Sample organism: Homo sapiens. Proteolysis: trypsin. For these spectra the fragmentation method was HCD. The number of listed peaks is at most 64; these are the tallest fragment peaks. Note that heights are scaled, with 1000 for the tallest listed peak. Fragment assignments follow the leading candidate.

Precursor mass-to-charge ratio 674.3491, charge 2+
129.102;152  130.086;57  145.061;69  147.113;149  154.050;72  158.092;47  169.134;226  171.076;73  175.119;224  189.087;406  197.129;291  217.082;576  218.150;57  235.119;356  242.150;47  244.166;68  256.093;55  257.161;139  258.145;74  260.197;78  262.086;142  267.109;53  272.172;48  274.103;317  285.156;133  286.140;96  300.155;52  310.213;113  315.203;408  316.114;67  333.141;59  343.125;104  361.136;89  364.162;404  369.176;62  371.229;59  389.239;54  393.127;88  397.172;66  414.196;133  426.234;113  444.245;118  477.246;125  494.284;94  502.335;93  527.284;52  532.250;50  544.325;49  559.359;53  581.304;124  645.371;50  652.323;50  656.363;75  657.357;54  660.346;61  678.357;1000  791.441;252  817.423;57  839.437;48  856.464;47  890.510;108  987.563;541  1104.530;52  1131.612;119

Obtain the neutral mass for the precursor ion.
It comes to 1346.684 Da, via (m/z − 1.00728) × 2.

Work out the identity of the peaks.
| m/z | ion |
|---|---|
| 678.357 | y6+ |
| 217.082 | b2+ |
| 987.563 | y9+ |
| 315.203 | y3+ |
| 189.087 | a2+ |
| 364.162 | int(PHE) |
| 235.119 | int(PH) |
| 274.103 | b3+ |
| 197.129 | int(PV) |
| 791.441 | y7+ |
| 169.134 | int(PV-CO) |
| 129.102 | y1-H2O+ |
| 147.113 | y1+ |
| 477.246 | int(LPHE) |
| 581.304 | y5+ |
| 1131.612 | y11+ |
| 444.245 | y4+ |
| 426.234 | y4-H2O+ |
| 310.213 | int(PVL) |
| 890.510 | y8+ |
| 343.125 | b4-H2O+ |
| 494.284 | y9++ |
| 361.136 | b4+ |
| 145.061 | int(GS) |
| 660.346 | y6-H2O+ |
| 333.141 | a4+ |
| 130.086 | y1-NH3+ |
| 218.150 | y2+ |
| 256.093 | b3-H2O+ |
| 267.109 | int(HE) |
| 652.323 | b7-H2O+ |
| 532.250 | int(PHEPA) |
| 544.325 | int(PVLPH) |

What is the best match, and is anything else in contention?
SEGSPVLPHEPAK (firm, 99%)